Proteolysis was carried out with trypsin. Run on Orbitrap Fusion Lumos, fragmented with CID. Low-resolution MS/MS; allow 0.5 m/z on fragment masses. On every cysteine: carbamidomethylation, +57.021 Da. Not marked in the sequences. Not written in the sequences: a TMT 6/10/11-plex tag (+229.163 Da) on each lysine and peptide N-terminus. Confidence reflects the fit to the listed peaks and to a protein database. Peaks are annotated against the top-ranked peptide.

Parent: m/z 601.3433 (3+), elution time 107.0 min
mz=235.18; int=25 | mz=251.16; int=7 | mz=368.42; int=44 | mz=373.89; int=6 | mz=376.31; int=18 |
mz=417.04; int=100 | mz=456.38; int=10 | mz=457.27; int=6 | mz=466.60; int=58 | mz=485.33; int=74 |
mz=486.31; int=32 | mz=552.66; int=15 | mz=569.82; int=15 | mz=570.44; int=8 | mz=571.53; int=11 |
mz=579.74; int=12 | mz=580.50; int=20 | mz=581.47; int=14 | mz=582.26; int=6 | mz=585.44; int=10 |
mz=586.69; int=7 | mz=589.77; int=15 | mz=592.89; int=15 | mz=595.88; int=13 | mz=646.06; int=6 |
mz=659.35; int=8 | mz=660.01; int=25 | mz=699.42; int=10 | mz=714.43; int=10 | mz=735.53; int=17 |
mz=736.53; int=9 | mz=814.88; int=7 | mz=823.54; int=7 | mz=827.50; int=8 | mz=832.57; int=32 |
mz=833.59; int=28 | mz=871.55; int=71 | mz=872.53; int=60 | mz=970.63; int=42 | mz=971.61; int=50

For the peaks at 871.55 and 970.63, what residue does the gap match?
The residue matching the gap of 99.08 is valine (V), residue mass 99.07.

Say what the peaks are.
  485.33 y4
  735.53 y6
  368.42 y6++
  832.57 y7
  417.04 y7++
  466.60 y8++
  552.66 y10++
  456.38 b2
  570.44 b3
  871.55 b6
  970.63 b7
  659.35 b10++
  814.88 b13++
  580.50 y5-H2O
  486.31 y4 M+1
  736.53 y6 M+1

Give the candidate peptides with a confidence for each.
LINEGDVPHLPVNR
ID confidence: 99%
Next best: n/a

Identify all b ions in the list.
b2, b3, b6, b7, b10 and b13.

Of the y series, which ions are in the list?
y4, y6, y7, y8 and y10.

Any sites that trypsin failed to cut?
Count: 0.